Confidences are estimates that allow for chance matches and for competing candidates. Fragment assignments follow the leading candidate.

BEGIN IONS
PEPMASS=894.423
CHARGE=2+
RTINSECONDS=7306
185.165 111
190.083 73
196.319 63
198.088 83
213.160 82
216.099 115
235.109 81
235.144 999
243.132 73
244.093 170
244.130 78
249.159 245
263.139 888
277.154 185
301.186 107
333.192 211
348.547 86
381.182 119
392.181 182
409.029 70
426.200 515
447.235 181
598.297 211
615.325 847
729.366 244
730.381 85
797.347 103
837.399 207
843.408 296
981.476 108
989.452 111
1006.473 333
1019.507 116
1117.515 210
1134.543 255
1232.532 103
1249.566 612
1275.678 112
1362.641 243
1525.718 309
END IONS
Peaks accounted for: y2 333.192; y3 447.235; y5 615.325; y6 729.366; y7 843.408; y8 1006.473; y9 1134.543; y10 1249.566; y11 1362.641; y12 1525.718; b2 263.139; b3 426.200; y5-NH3 598.297; y8-NH3 989.452; y9-NH3 1117.515; y10-NH3 1232.532; a2 235.144; internal DQ-CO 216.099; internal DQ 244.093; internal YL-CO 249.159; internal YL 277.154; internal YLD 392.181
What it could be:
  YVYLDQYNNPANWK [0.99]
PTMs: none
Molecular formula: C84H114N20O24
Calculated mass: 1786.8315 Da
Bonds covered: 10 of 13
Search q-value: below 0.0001
From protein: Cysteine synthase (cysM, O67507)
Protein's organism: Aquifex aeolicus
Stretches of unproven order: Y1-V2, P10-A11, W13-K14

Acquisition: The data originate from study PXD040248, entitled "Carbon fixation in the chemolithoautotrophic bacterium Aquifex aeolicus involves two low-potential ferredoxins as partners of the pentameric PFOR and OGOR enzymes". The sample derives from Aquifex aeolicus. Shotgun proteomic profiling of the chemolithoautotrophic hyperthermophile Aquifex aeolicus grown on hydrogen, thiosulfate and CO2, to check which carbon fixation enzymes (reverse TCA cycle, putative Wood-Ljungdahl-like pathway) are produced. These two runs are duplicate total-protein extracts prepared with the S-Trap method; there is no experimental contrast. Experimental condition: strain: VF5; material: cells; medium: SME mineral medium with thiosulfate under H2/CO2; time: late exponential phase; extract: total protein extract (5% SDS), S-Trap digestion. The sample was digested using trypsin. Instrument = Q Exactive; fragmentation = HCD.